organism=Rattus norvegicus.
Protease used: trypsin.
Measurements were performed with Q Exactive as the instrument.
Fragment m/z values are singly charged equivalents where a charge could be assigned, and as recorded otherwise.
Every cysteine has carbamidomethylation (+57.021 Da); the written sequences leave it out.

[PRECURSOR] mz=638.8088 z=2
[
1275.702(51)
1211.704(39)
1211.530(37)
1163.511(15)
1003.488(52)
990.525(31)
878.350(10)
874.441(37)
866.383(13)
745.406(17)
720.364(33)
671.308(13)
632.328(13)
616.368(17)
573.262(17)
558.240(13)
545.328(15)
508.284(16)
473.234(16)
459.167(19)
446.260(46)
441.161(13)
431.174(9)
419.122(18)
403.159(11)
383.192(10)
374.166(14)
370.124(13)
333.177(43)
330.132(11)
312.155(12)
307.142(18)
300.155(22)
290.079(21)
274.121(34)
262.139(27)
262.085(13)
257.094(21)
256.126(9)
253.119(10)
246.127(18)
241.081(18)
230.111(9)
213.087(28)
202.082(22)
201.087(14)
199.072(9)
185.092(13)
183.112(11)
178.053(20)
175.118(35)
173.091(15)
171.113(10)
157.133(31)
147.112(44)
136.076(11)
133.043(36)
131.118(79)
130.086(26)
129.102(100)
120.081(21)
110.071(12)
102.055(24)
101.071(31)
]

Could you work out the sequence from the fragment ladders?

With m/z 638.8088 and charge 2+, the precursor has a neutral mass of 1275.603 Da.

Here is the y series, read from the C-terminus and starting from water plus a proton (19.018):
y1 147.112: +128.094 = K
y2 262.139: +115.027 = D
y3 333.177: +71.038 = A
y4 446.260: +113.083 = L/I
y5 545.328: +99.068 = V
y6 616.368: +71.040 = A
y7 745.406: +129.038 = E
y8 874.441: +129.035 = E
y9 1003.488: +129.047 = E
y10 1163.511: +160.023 = C(+57.02)
Taking the last y ion from MH+ leaves 113.10 = L/I

b-ion series, N-terminus onward, starting at 1.007 (a proton):
b2 274.121: +273.114 = a gap that may be C(+57.02) + L/I, or S + W (this step gives no order)
b3 403.159: +129.038 = E

The spectrum is assigned to LCEEEAVIADK, calculated mass 1275.602 Da. The ladders do not distinguish L from I.

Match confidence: 99%
Fragment annotation: 129.102 -> y1-H2O | 1003.488 -> y9 | 446.260 -> y4 | 147.112 -> y1 | 333.177 -> y3 | 874.441 -> y8 | 133.043 -> imm. C(cam) | 274.121 -> b2 | 262.139 -> y2 | 130.086 -> y1-NH3 | 102.055 -> imm. E | 300.155 -> int EAV | 459.167 -> int EEEA | 246.127 -> a2 | 419.122 -> int CEE | 573.262 -> y10-H2O++ | 616.368 -> y6 | 745.406 -> y7 | 545.328 -> y5 | 1163.511 -> y10 | 403.159 -> b3